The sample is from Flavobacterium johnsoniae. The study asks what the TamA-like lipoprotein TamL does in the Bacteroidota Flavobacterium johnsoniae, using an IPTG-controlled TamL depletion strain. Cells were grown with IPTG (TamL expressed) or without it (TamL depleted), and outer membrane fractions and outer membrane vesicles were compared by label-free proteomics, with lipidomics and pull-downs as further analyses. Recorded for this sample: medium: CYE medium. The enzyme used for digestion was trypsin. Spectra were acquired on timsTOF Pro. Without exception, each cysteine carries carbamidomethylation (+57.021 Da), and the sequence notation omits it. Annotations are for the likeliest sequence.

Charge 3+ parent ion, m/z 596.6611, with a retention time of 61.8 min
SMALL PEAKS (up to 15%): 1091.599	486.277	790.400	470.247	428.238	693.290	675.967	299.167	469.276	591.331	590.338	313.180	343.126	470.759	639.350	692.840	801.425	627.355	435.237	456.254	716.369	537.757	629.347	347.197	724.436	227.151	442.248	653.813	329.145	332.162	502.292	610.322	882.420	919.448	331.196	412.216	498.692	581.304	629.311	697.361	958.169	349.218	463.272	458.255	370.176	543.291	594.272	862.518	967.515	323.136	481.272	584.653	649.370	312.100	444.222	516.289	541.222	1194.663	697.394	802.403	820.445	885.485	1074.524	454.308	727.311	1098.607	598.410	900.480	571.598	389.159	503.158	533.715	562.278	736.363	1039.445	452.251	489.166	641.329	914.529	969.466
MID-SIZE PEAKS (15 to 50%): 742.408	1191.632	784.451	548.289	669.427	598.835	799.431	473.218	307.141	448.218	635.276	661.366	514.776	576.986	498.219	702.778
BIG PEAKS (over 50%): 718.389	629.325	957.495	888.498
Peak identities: y2 +CK (307.141) | y4 +QL (548.289) | y5 +L (661.366) | y6 +G (718.389) | y8 +GL (888.498) | b6 (629.325) | b7 +I (742.408) | b8 +G (799.431) | b9 +T (900.480) | b10 +G (957.495) | y9-H2O^2 (486.277) | y10-H2O^2 (514.776) | b4-NH3 (370.176) | b10-H2O^2 (470.247)
Match: KGNSEIIGTGLGLQLCK
ID confidence: 0.99
Elemental formula: C76H134N22O25S | Share of listed intensity explained: 36% | Cleavages seen: 9 of 16 | Precursor neutral mass: 1786.961 Da | Stretches of unproven order: K1-I6, Q14-L15, C16-K17